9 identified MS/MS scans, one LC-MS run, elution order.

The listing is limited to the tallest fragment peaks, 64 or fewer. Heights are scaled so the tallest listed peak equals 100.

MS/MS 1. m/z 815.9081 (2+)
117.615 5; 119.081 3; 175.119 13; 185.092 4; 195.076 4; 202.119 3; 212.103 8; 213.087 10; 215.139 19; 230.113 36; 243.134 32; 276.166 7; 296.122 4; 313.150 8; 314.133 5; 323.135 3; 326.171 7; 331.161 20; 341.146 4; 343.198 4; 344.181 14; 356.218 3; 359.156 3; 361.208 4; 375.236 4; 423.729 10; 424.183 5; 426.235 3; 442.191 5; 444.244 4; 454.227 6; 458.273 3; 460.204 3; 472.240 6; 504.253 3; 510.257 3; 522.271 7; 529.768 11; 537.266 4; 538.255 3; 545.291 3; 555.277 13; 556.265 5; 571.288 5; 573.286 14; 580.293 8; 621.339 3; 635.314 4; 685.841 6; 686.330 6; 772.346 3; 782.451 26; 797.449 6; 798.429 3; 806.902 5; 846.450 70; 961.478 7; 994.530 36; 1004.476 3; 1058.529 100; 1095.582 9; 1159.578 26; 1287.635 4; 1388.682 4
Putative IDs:
1. LETQTPDPQVM(ox)VTR [very strong]
Precursor error: -1.0 ppm
Explained intensity: 92%
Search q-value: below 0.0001
Protein match: Polysaccharide export protein (Pden_1559, A1B2B5)
Fragment matches: 1058.529 -> y9+; 846.450 -> y7+; 994.530 -> y9-CH4SO+; 230.113 -> internal TQ; 243.134 -> b2+; 1159.578 -> y10+; 782.451 -> y7-CH4SO+; 331.161 -> internal TQT; 215.139 -> a2+; 573.286 -> b5+; 344.181 -> b3+; 555.277 -> b5-H2O+; 175.119 -> y1+; 529.768 -> y9++; 213.087 -> internal PD; 423.729 -> y7++; 1095.582 -> y10-CH4SO+; 212.103 -> internal TQ-H2O; 580.293 -> y10++; 313.150 -> internal TQT-H2O; 522.271 -> y4+; 961.478 -> y8+; 276.166 -> y2+; 326.171 -> b3-H2O+; 472.240 -> b4+; 685.841 -> y12-H2O++; 686.330 -> y12-NH3++; 454.227 -> b4-H2O+; 442.191 -> internal QTPD; 314.133 -> internal TPD; 571.288 -> y10-H2O++; 806.902 -> precursor-H2O++; 556.265 -> b5-NH3+; 341.146 -> internal DPQ; 1287.635 -> y11+; 375.236 -> y3+; 444.244 -> a4+; 537.266 -> internal PDPQV; 296.122 -> internal TPD-H2O; 185.092 -> internal PD-CO; 1388.682 -> y12+; 635.314 -> y11-H2O++; 202.119 -> internal TQ-CO; 621.339 -> y5+; 460.204 -> internal ETQT; 359.156 -> internal ETQ; 545.291 -> a5+; 458.273 -> y4-CH4SO+

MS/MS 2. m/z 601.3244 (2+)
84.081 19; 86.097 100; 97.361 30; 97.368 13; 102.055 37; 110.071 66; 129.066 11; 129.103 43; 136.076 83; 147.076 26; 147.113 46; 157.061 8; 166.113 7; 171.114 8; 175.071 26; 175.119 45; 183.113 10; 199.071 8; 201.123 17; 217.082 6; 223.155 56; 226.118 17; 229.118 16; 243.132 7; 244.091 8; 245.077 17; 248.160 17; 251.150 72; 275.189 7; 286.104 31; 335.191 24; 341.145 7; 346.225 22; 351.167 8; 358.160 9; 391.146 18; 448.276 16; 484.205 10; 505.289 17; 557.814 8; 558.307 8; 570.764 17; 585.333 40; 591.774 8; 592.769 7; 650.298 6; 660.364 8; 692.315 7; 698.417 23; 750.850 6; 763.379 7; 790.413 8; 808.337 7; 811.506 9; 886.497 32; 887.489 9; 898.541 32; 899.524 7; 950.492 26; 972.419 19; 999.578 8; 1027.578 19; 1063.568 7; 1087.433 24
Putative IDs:
1. SSESLIHLSTK [very strong]
Precursor error: -0.6 ppm
Explained intensity: 47%
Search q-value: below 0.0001
Protein match: Transcriptional regulator, AsnC family (Pden_2322, A1B4G9)
Fragment matches: 86.097 -> imm(L/I); 110.071 -> imm(H); 147.113 -> y1+; 129.103 -> y1-H2O+; 585.333 -> y5+; 102.055 -> imm(E); 898.541 -> y8+; 286.104 -> b3-H2O+; 175.071 -> b2+; 147.076 -> a2+; 335.191 -> y3+; 698.417 -> y6+; 84.081 -> imm(K-NH3); 1027.578 -> y9+; 391.146 -> b4+; 248.160 -> y2+; 505.289 -> y9-H2O++; 448.276 -> y4+; 811.506 -> y7+; 157.061 -> b2-H2O+; 557.814 -> y10++

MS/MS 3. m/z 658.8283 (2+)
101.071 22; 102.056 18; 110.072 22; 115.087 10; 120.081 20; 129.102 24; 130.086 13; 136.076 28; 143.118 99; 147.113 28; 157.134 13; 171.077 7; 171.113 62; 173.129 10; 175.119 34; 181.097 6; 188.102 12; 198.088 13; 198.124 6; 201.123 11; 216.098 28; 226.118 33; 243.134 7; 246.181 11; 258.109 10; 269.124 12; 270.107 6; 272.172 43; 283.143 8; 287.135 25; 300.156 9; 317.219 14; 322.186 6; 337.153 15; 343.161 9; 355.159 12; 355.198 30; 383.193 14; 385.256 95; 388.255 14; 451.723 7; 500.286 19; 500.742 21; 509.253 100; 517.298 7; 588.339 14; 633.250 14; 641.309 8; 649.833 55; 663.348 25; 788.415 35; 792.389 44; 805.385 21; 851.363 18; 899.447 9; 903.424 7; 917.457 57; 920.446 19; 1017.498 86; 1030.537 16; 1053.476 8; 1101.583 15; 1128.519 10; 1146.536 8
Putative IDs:
1. GIEPQEYDPLR [very strong]
Precursor error: +0.9 ppm
Explained intensity: 54%
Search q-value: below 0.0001
Protein match: Peptidase inhibitor I78 family protein (Pden_2623, A1B5B6)
Fragment matches: 509.253 -> y8++; 143.118 -> a2+; 385.256 -> y3+; 1017.498 -> y8+; 171.113 -> b2+; 792.389 -> y6+; 175.119 -> y1+; 226.118 -> internal PQ; 136.076 -> imm(Y); 663.348 -> y5+; 101.071 -> imm(Q); 500.742 -> y8-NH3++; 500.286 -> y4+; 920.446 -> y7+; 102.056 -> imm(E); 337.153 -> internal EPQ-H2O; 633.250 -> internal PQEYD; 355.159 -> internal EPQ; 258.109 -> internal QE; 300.156 -> b3+; 1146.536 -> y9+; 243.134 -> internal IE; 903.424 -> y7-NH3+; 451.723 -> y7-H2O++; 198.124 -> internal PQ-CO
Looks chimeric with: QSAIEEAAEAAVK, 2+, precursor 658.83. Ions: 147.113 -> y1+; 216.098 -> b2+; 246.181 -> y2+; 287.135 -> b3+; 317.219 -> y3+; 388.255 -> y4+; 517.298 -> y5+; 588.339 -> y6+; 788.415 -> y8+; 917.457 -> y9+; 1030.537 -> y10+; 1101.583 -> y11+

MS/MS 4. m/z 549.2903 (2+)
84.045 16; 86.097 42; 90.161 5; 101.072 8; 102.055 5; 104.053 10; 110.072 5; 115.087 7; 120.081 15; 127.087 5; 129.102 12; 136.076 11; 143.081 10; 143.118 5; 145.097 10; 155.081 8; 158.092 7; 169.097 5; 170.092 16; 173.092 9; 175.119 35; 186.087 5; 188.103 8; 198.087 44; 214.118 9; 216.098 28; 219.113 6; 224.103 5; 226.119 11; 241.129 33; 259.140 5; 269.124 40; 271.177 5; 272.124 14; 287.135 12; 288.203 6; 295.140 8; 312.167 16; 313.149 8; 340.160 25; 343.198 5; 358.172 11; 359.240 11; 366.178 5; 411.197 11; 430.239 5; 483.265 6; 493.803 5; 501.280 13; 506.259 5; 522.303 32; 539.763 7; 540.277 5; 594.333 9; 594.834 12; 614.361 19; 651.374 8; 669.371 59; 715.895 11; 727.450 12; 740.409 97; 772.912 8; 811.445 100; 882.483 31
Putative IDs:
1. GGTAAAFYALR [very strong]
Precursor error: -0.5 ppm
Explained intensity: 69%
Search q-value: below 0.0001
Protein match: XcbB/CpsF family capsular polysaccharide biosynthesis protein (Pden_5029, A1BC45)
Fragment matches: 811.445 -> y7+; 740.409 -> y6+; 669.371 -> y5+; 198.087 -> b3-H2O+; 86.097 -> imm(L/I); 269.124 -> b4-H2O+; 175.119 -> y1+; 522.303 -> y4+; 882.483 -> y8+; 216.098 -> b3+; 340.160 -> b5-H2O+; 120.081 -> imm(F); 287.135 -> b4+; 359.240 -> y3+; 136.076 -> imm(Y); 411.197 -> b6-H2O+; 358.172 -> b5+; 143.081 -> internal AA; 145.097 -> internal TA-CO; 173.092 -> internal TA; 214.118 -> internal AAA; 155.081 -> internal TA-H2O; 188.103 -> a3+; 158.092 -> y1-NH3+; 115.087 -> internal AA-CO; 483.265 -> y9-H2O++; 219.113 -> internal AF; 288.203 -> y2+; 259.140 -> a4+; 271.177 -> y2-NH3+
Looks chimeric with: GVDVLIATPGR, 2+, precursor 549.32. Ions: 272.124 -> b3+; 430.239 -> y4+; 501.280 -> y5+; 614.361 -> y6+; 727.450 -> y7+

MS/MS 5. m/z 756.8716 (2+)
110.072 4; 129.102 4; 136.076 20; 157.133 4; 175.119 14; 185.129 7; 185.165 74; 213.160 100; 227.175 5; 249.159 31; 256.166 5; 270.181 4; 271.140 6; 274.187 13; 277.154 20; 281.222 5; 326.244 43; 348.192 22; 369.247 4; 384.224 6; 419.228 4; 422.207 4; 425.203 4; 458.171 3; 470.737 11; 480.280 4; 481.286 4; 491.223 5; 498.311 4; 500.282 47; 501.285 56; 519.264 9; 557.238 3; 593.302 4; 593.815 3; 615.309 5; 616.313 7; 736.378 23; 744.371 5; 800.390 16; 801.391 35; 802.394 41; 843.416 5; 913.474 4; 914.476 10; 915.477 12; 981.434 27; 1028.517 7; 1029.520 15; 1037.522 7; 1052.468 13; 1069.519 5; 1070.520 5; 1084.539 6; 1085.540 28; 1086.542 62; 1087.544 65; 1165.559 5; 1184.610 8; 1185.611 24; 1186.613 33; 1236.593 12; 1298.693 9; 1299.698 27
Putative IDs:
1. YIALAPDNMVYDK [strong]
Precursor error: -2.9 ppm
Explained intensity: 15%
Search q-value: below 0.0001
Protein match: WYL domain-containing protein (Pden_2085, A1B3T3)
Fragment matches: 249.159 -> a2+; 981.434 -> y8+; 348.192 -> b3+; 136.076 -> imm(Y); 277.154 -> b2+; 1052.468 -> y9+; 1236.593 -> y11+; 491.223 -> y8++; 1165.559 -> y10+; 129.102 -> y1-H2O+; 425.203 -> y3+

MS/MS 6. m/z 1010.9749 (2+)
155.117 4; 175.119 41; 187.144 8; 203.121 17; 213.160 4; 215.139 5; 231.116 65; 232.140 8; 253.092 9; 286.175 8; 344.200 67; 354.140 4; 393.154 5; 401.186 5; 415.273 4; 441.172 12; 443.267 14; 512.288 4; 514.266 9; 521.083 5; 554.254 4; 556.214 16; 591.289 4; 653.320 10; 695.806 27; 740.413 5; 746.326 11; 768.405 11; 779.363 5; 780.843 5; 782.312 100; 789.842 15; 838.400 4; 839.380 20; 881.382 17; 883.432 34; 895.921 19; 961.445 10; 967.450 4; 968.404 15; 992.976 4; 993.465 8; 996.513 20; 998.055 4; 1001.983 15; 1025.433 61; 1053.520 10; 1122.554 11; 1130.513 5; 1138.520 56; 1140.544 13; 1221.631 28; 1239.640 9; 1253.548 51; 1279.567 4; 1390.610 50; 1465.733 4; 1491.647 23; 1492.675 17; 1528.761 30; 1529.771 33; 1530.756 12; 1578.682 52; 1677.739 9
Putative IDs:
1. VMLVSTHDLGSVPEYCDR [strong]
Protein match: ABC transporter related protein (Pden_1258, A1B1G9)
Fragment matches: 782.312 -> y6+; 344.200 -> b3+; 231.116 -> b2+; 1025.433 -> y9+; 1138.520 -> y10+; 1578.682 -> y14+; 1253.548 -> y11+; 1390.610 -> y12+; 175.119 -> y1+; 883.432 -> b8+; 1221.631 -> b12-H2O+; 695.806 -> y12++; 1491.647 -> y13+; 996.513 -> b9+; 839.380 -> y15++; 895.921 -> y16++; 203.121 -> a2+; 881.382 -> y7+; 556.214 -> y4+; 968.404 -> y8+; 789.842 -> y14++; 443.267 -> b4+; 441.172 -> internal STHD; 1122.554 -> b11-H2O+; 768.405 -> b7+; 746.326 -> y13++; 961.445 -> y17++; 1677.739 -> y15+; 253.092 -> internal HD; 1239.640 -> b12+; 740.413 -> a7+; 393.154 -> y3+; 780.843 -> y14-H2O++; 1465.733 -> b14+; 415.273 -> a4+; 512.288 -> b5-H2O+; 213.160 -> internal LV; 354.140 -> internal THD

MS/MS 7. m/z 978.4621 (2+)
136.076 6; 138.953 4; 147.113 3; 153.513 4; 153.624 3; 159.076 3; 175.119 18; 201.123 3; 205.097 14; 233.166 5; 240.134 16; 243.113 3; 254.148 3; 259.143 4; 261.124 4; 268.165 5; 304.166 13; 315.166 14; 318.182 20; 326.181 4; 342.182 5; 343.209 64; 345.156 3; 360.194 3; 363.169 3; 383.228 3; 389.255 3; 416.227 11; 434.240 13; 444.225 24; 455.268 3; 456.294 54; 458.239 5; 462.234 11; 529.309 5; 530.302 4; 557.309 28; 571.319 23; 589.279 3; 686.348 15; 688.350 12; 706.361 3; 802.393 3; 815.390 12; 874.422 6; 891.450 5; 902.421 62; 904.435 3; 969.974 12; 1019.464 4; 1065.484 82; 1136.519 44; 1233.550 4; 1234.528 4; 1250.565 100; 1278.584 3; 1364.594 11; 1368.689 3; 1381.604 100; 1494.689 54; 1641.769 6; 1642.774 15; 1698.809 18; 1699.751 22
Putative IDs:
1. GTVGFLMNAYSEDDLPAR [very strong]
Precursor error: +0.1 ppm
Explained intensity: 80%
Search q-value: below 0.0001
Protein match: NAD kinase (nadK, A1B0I8)
Fragment matches: 1381.604 -> y12+; 1250.565 -> y11+; 1065.484 -> y9+; 343.209 -> y3+; 902.421 -> y8+; 1494.689 -> y13+; 456.294 -> y4+; 1136.519 -> y10+; 557.309 -> b6-H2O+; 444.225 -> b5-H2O+; 571.319 -> y5+; 318.182 -> internal GFL; 175.119 -> y1+; 240.134 -> b3-H2O+; 686.348 -> y6+; 315.166 -> b4+; 205.097 -> internal GF; 304.166 -> internal VGF; 434.240 -> a5+; 815.390 -> y7+; 688.350 -> b7-H2O+; 462.234 -> b5+; 1641.769 -> y14+; 136.076 -> imm(Y); 326.181 -> y3-NH3+; 159.076 -> b2+; 706.361 -> b7+; 201.123 -> internal TV; 802.393 -> b8-H2O+

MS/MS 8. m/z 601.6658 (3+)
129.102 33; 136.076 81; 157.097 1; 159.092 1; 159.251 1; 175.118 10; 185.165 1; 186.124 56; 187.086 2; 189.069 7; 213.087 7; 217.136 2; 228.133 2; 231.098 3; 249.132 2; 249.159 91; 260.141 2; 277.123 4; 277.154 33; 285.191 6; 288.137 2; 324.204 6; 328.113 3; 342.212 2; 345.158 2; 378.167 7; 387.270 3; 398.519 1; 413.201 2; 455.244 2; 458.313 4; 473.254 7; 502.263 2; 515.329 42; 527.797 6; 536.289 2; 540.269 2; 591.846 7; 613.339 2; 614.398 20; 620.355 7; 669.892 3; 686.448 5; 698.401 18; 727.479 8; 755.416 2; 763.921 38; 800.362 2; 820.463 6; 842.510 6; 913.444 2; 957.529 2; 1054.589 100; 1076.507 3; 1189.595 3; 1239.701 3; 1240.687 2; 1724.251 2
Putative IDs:
1. YLMGVGKPDDIVGAVLR [very strong]
Precursor error: -0.3 ppm
Explained intensity: 91%
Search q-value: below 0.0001
Protein match: Queuine tRNA-ribosyltransferase (tgt, A1B392)
Fragment matches: 1054.589 -> y10+; 249.159 -> a2+; 136.076 -> imm(Y); 186.124 -> internal GK; 515.329 -> y5+; 763.921 -> y15++; 277.154 -> b2+; 129.102 -> internal GV-CO; 614.398 -> y6+; 698.401 -> y14++; 175.118 -> y1+; 727.479 -> y7+; 189.069 -> internal MG; 213.087 -> internal PD; 620.355 -> y12++; 591.846 -> y11++; 285.191 -> internal VGK; 842.510 -> y8+; 527.797 -> y10++; 820.463 -> y16++; 458.313 -> y4+; 1076.507 -> b10+; 669.892 -> y13++; 1239.701 -> y12+; 328.113 -> internal PDD; 1189.595 -> b11+; 387.270 -> y3+; 228.133 -> internal VGA; 957.529 -> y9+; 288.137 -> internal MGV; 345.158 -> internal MGVG; 342.212 -> internal GVGK; 540.269 -> internal PDDIV; 157.097 -> internal GV

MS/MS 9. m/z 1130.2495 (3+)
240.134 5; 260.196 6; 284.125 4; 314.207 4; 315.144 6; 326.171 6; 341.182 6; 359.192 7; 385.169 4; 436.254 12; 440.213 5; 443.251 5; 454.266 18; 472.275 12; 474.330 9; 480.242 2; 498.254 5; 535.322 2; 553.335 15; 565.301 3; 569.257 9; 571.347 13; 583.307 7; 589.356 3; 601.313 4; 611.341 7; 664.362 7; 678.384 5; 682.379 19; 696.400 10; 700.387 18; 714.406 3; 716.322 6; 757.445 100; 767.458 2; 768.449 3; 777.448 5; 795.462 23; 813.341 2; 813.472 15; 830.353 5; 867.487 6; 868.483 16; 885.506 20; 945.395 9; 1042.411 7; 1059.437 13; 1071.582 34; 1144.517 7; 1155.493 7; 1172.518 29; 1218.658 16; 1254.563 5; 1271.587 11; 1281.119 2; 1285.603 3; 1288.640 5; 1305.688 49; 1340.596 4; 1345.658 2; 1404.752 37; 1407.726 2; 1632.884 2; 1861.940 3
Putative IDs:
1. GTVTLVEIPVENEFNDNIVSFWQPADTLLK [strong]
Precursor error: +0.8 ppm
Explained intensity: 75%
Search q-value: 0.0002
Protein match: Glucans biosynthesis protein G (Pden_1314, A1B1M5)
Fragment matches: 757.445 -> y7+; 1305.688 -> y11+; 1404.752 -> y12+; 1071.582 -> y9+; 795.462 -> b8-H2O+; 885.506 -> y8+; 682.379 -> b7-H2O+; 454.266 -> b5-H2O+; 700.387 -> b7+; 868.483 -> y8-NH3+; 1218.658 -> y10+; 813.472 -> b8+; 553.335 -> b6-H2O+; 571.347 -> b6+; 472.275 -> b5+; 569.257 -> internal PVENE; 474.330 -> y4+; 611.341 -> internal PADTLL; 359.192 -> b4+; 326.171 -> internal PVE; 341.182 -> b4-H2O+; 260.196 -> y2+; 867.487 -> y8-H2O+; 315.144 -> internal WQ; 716.322 -> internal PVENEF; 443.251 -> y8++; 1288.640 -> y22++; 498.254 -> internal PADTL; 440.213 -> internal PVEN; 240.134 -> b3-H2O+; 385.169 -> internal PADT; 284.125 -> internal PAD; 314.207 -> internal VTL; 601.313 -> y10-NH3++; 589.356 -> y5+

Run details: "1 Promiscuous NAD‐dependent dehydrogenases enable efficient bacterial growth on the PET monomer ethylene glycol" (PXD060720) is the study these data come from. Sample origin: Paracoccus denitrificans SD1. Digested with trypsin. For these measurements the instrument was Orbitrap Exploris 480 and fragmentation was done by HCD.